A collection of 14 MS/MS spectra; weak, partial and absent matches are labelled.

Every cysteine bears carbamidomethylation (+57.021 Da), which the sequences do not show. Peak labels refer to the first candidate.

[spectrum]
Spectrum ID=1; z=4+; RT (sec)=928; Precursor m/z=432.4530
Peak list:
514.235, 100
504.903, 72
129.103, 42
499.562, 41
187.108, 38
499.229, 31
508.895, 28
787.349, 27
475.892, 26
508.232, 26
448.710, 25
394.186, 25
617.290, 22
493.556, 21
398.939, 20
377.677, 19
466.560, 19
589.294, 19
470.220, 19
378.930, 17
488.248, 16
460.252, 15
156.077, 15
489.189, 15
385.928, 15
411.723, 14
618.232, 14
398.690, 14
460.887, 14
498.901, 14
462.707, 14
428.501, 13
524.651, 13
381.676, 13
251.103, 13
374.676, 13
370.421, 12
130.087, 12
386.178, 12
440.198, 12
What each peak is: y2 at 187.108; b6 at 787.349; b7^2 at 462.707; b12^3 at 514.235; a2 at 251.103; internal-ETRT at 488.248
Top candidate: DYRHTNHETRTEPA, low

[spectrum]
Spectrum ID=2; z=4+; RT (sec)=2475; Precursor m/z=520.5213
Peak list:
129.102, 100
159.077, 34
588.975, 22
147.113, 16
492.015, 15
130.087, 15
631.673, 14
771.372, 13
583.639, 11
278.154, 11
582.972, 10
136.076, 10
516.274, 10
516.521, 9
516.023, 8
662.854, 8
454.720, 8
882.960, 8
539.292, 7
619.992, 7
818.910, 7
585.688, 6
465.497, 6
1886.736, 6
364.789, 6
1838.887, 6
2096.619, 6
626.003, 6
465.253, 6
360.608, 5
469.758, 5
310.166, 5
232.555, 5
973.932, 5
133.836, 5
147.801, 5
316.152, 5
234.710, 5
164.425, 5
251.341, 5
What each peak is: y1 at 147.113; y2 at 278.154; y6 at 771.372; y7^2 at 454.720; y15^2 at 882.960; y15^3 at 588.975; y16^3 at 631.673; y1-18 at 129.102; y1-17 at 130.087; a2 at 159.077; p-18^4 at 516.023; immonium Y at 136.076; p-18^4 13C at 516.274; p-18^4 13C2 at 516.521
Top candidate: DAKSSARILTQHSDKYMK, high
Elemental formula: C88H147N27O29S | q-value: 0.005 | Residues whose order the peaks leave open: D1-A2, S4-Q11, S13-Y16

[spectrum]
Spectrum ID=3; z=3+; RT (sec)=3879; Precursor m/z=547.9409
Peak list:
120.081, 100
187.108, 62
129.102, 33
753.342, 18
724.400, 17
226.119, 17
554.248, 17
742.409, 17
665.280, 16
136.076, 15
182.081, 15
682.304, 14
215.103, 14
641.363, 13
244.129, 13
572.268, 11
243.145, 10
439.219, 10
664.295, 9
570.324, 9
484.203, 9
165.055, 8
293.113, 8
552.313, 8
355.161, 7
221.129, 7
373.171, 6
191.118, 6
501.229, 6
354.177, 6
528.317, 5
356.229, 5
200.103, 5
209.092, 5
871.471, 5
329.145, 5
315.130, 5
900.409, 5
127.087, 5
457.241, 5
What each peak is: y1 at 182.081; y3 at 439.219; y4 at 554.248; y5 at 682.304; y6 at 753.342; y7 at 900.409; y8^2 at 501.229; b2 at 215.103; b3 at 329.145; b4 at 457.241; b5 at 570.324; b6 at 641.363; b7 at 742.409; y2-18 at 293.113; y5-18 at 664.295; y5-17 at 665.280; b5-18 at 552.313; b7-18 at 724.400; b8-18 at 871.471; a2 at 187.108; internal-AQ at 200.103; internal-NK at 243.145; internal-DK at 244.129; internal-AQD at 315.130; internal-DKE-18 at 355.161; internal-NKL at 356.229; internal-DKE at 373.171; immonium F at 120.081; immonium Y at 136.076
Top candidate: DVNKLATFAQDKEY, very high
Elemental formula: C73H112N18O25 | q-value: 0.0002 | Residues whose order the peaks leave open: D1-V2, K12-E13

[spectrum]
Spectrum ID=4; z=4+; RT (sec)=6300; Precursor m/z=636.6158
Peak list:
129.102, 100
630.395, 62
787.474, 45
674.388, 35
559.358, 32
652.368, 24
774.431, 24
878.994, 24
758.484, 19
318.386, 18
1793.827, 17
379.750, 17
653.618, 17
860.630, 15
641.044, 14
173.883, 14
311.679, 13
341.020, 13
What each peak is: y5 at 559.358; y6 at 630.395; y7 at 758.484; y7^2 at 379.750; y12^2 at 652.368; y16^2 at 878.994; b6 at 674.388; b7 at 787.474
Top candidate: DGLFKIIPLDKDSTELKAASLRL, high
Elemental formula: C115H195N29O35 | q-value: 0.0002 | Residues whose order the peaks leave open: D1-I6, P8-K11, D12-L16, A19-L23

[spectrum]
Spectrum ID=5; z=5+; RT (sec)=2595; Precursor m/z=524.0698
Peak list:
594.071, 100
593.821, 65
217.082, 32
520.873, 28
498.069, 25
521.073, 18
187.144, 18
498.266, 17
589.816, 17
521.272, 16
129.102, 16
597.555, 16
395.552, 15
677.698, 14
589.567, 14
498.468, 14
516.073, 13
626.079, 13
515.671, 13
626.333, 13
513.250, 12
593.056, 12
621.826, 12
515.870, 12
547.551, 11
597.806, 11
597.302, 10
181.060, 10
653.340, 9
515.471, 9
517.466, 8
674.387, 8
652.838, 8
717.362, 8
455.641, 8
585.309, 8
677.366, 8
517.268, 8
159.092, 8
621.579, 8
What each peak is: y9^2 at 513.250; y18^3 at 677.366; a2 at 217.082; immonium W at 159.092; y18^3 13C at 677.698
Top candidate: DEWRPAERPTPKKPQDNLRPEG, low

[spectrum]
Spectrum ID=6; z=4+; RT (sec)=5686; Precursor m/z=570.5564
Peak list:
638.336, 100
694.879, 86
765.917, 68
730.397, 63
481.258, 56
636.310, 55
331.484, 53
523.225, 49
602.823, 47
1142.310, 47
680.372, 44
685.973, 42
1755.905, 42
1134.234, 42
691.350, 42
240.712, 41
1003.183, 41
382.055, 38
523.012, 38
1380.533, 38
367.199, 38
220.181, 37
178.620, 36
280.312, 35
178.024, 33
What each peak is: y6^2 at 367.199; y8^2 at 481.258; y10^2 at 602.823; y11^2 at 638.336; y12^2 at 694.879; y13^2 at 730.397; y14^2 at 765.917; b5 at 523.225; b6 at 636.310
Top candidate: DAHQALLAALAKDLDRETART, high
Elemental formula: C96H163N31O33 | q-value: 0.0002 | Residues whose order the peaks leave open: D1-A5, K12-D13, L14-D15, R16-T21

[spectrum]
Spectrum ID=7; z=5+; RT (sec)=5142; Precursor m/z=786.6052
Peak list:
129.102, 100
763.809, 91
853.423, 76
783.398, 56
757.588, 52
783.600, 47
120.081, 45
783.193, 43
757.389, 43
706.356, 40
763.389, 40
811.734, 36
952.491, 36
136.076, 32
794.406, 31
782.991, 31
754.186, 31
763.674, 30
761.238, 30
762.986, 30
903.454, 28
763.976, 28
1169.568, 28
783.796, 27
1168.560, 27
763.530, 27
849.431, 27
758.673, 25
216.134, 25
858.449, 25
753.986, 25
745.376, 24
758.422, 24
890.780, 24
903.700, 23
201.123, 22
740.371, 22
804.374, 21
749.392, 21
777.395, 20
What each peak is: y14^2 at 794.406; y15^2 at 858.449; y22^3 at 811.734; b6 at 706.356; b7 at 853.423; b8 at 952.491; b10 at 1168.560; b15^2 at 849.431; b13-17^2 at 740.371; b14-18^2 at 783.398; a2 at 201.123; p-18^5 at 782.991; p-17^5 at 783.193; immonium F at 120.081; immonium Y at 136.076; b10 13C at 1169.568
Top candidate: DLRGTYFVSESKISNDSNSLKETARGTYFVKDSLT, low

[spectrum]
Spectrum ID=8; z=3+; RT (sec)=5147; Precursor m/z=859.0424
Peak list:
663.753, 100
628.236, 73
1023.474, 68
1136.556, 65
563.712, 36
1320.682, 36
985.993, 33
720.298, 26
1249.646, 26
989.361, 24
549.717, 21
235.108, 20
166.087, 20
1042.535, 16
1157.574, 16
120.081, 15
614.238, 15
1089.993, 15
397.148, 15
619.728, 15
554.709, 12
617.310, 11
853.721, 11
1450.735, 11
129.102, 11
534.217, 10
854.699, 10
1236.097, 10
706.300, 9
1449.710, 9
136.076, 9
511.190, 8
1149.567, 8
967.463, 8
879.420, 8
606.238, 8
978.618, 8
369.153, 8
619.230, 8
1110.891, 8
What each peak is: y1 at 166.087; y7 at 879.420; y9 at 1023.474; y10 at 1136.556; y11 at 1249.646; y12 at 1320.682; y13 at 1449.710; y19^2 at 1089.993; b4 at 397.148; b5 at 511.190; b9 at 989.361; b10^2 at 563.712; b11^2 at 628.236; b12^2 at 663.753; b13^2 at 720.298; y5-18 at 606.238; b10-18^2 at 554.709; b11-18^2 at 619.230; b11-17^2 at 619.728; a4 at 369.153; immonium F at 120.081
Top candidate: DSGHNSEFDHEAILGSVREAEEF, high
Elemental formula: C109H159N31O42 | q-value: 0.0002 | Residues whose order the peaks leave open: D1-H4, S6-D9, G15-S16, V17-E22

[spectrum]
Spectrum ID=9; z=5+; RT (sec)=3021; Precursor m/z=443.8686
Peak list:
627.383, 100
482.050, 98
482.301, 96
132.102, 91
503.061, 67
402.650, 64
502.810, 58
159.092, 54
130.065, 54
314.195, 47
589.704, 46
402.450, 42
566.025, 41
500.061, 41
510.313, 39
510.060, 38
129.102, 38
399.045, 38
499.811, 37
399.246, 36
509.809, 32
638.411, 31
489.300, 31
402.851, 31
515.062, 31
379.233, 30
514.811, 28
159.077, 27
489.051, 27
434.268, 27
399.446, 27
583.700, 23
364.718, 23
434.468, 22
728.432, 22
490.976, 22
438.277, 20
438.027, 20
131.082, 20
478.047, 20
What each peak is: y1 at 132.102; b5 at 510.313; b6 at 638.411; b13^3 at 490.976; b15^3 at 566.025; b16^3 at 589.704; b7-18^2 at 379.233; immonium W at 159.092
Top candidate: ARGPKKHLKRLNAPKAWML, high
Elemental formula: C101H171N33O21S | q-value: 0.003 | Residues whose order the peaks leave open: A1-K5, H7-A13, P14-K15, W17-M18

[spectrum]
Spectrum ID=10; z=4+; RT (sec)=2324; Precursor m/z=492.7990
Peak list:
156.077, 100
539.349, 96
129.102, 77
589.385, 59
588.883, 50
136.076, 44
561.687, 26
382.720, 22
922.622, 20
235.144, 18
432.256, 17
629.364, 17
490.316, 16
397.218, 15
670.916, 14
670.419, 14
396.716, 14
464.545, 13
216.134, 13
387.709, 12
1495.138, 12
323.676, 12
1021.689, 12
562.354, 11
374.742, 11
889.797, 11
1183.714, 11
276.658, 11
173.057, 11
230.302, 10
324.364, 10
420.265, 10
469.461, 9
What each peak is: y1 at 156.077; y9^2 at 539.349; y10^2 at 588.883; y11^2 at 670.419; y14^3 at 561.687; b2 at 173.057; b6 at 629.364; b7^2 at 396.716; b7-18^2 at 387.709; internal-KS at 216.134; immonium Y at 136.076; y10^2 13C at 589.385; y11^2 13C at 670.916
Top candidate: DGLKSKYVVIRPKKSLH, high
Elemental formula: C90H154N26O23 | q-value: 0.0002 | Residues whose order the peaks leave open: D1-G2, K4-K6, V9-L16

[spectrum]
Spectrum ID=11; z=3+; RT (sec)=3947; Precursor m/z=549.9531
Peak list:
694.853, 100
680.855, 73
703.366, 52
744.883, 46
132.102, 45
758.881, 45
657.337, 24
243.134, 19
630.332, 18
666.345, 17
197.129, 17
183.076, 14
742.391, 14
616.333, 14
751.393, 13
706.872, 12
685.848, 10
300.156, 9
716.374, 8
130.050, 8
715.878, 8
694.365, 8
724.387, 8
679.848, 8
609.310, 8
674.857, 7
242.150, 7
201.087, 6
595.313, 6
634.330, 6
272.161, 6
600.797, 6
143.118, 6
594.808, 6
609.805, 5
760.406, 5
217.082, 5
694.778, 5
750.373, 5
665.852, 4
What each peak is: y1 at 132.102; y11^2 at 674.857; y12^2 at 724.387; b1 at 130.050; b2 at 201.087; b3 at 300.156; b11^2 at 630.332; b12^2 at 694.853; b13^2 at 758.881; y2-18 at 242.150; y2-17 at 243.134; y10-18^2 at 609.310; y10-17^2 at 609.805; y11-18^2 at 665.852; y11-17^2 at 666.345; y12-17^2 at 715.878; y13-17^2 at 751.393; b2-18 at 183.076; b12-18^2 at 685.848; b13-17^2 at 750.373; a3 at 272.161; internal-SE at 217.082; y12-17^2 13C at 716.374
Top candidate: [+42.0106]-SAVITRCRVSSEQL, high
Elemental formula: C67H118N22O24S | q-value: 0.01 | Residues whose order the peaks leave open: I4-S11

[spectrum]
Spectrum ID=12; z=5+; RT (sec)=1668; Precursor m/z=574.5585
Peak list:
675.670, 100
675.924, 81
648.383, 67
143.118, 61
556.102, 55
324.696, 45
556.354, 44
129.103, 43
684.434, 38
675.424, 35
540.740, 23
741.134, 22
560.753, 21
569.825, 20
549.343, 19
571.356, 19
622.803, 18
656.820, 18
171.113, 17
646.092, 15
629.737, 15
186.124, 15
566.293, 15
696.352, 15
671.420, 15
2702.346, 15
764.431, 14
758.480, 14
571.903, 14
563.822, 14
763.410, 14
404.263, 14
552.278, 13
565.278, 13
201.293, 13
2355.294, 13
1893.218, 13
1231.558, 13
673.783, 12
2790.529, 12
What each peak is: y3 at 404.263; y5 at 648.383; y5^2 at 324.696; y6 at 763.410; y13^2 at 758.480; b2 at 171.113; b22^3 at 741.134; y1-18 at 129.103; y11-18^2 at 671.420; a2 at 143.118
Top candidate: AVGKNKGLSKGGKKGVKKKIVDPFTRK, low

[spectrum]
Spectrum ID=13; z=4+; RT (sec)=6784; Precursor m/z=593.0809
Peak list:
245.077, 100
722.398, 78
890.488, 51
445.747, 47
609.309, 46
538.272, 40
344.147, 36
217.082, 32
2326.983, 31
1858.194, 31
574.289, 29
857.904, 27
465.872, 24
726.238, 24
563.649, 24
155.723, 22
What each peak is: y4 at 538.272; y5 at 609.309; y6 at 722.398; y8 at 890.488; y8^2 at 445.747; b2 at 245.077; b3 at 344.147; a2 at 217.082
Top candidate: DEVVVLWRLAALNPALAPHER, high
Elemental formula: C108H173N31O29 | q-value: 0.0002 | Residues whose order the peaks leave open: D1-E2, V4-N13, P14-A15, P18-R21

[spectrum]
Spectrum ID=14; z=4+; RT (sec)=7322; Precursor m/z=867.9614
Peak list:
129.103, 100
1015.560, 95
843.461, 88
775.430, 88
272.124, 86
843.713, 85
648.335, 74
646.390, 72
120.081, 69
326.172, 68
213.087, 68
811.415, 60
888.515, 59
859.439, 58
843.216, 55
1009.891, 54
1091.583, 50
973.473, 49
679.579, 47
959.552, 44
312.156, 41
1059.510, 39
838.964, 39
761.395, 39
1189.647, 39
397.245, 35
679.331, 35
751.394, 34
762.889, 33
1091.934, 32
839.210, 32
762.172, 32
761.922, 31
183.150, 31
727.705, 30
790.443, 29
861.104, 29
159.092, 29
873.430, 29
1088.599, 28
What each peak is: y6 at 646.390; y7 at 775.430; y8 at 888.515; y9 at 959.552; y10 at 1088.599; y11 at 1189.647; b7 at 761.395; b9 at 973.473; b20^3 at 727.705; b24^3 at 861.104; immonium F at 120.081
Top candidate: DRLGTAFPDAKEHVSAKLEDVTEALESLVTRA, high
Elemental formula: C150H246N42O52 | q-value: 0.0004 | Residues whose order the peaks leave open: D1-F7, P8-D9, A10-D20, S27-A32

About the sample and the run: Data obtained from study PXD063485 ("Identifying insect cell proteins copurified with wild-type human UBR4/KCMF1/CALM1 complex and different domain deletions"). This sample is of Trichoplusia ni origin. Complexes overexpressed in High Five cells, purified by HisTrap and size-exclusion chromatography; in-solution urea denaturation, DTT/IAA, digestion with trypsin, LysC or AspN (semi-specific N-terminal search); Orbitrap Exploris 480. Sample conditions: strain: High Five cells; material: purified recombinant human UBR4/KCMF1/CALM1 complex with copurified insect proteins; extract: HisTrap affinity and size-exclusion purification. The proteins were cleaved with Asp-N. MS instrument: Orbitrap Exploris 480 | fragmentation: HCD.